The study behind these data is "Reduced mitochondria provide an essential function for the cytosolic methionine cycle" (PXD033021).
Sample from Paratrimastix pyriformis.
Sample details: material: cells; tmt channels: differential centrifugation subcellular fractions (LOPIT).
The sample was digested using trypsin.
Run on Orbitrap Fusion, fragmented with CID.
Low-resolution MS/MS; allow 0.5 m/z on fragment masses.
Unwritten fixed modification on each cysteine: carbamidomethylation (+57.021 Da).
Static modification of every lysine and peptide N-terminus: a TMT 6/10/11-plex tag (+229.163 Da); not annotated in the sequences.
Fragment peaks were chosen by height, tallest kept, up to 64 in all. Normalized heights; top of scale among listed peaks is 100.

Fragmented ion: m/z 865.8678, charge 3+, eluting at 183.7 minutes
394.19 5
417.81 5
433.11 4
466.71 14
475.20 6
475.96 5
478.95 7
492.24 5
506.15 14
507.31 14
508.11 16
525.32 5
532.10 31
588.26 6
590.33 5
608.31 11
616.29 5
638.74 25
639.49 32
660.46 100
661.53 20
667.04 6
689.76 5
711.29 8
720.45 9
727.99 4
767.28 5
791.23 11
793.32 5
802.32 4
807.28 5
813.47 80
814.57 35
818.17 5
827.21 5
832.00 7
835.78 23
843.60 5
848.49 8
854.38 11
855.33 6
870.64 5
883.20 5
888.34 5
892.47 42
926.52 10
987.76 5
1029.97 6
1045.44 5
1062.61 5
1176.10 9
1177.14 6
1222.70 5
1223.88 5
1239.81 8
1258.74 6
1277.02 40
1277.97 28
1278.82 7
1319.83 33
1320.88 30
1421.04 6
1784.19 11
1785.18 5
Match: LPLLPSVLLTPPQALPPLPAYR
Probability: 0.90
PTMs: only the fixed ones
Molecular formula: C123[13C]4H208N27[15N]O29
Precursor mass error: +1.9 ppm
Bond coverage: 7 of 21
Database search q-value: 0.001
Protein match: Cell envelope integrity protein TolA (PAPYR_3862, A0ABQ8US02)
Fragment ions: 506.15 is y4, 525.32 is a3, 532.10 is b8++, 660.46 is y12++, 791.23 is b13-H2O++, 813.47 is y7, 814.57 is y7 iso1, 835.78 is b14++, 883.20 is b15-H2O++, 892.47 is b15++, 926.52 is y8, 1062.61 is b8, 1176.10 is b9, 1177.14 is b9 iso1, 1222.70 is y11, 1277.02 is b10, 1277.97 is b10 iso1, 1319.83 is y12, 1320.88 is y12 iso1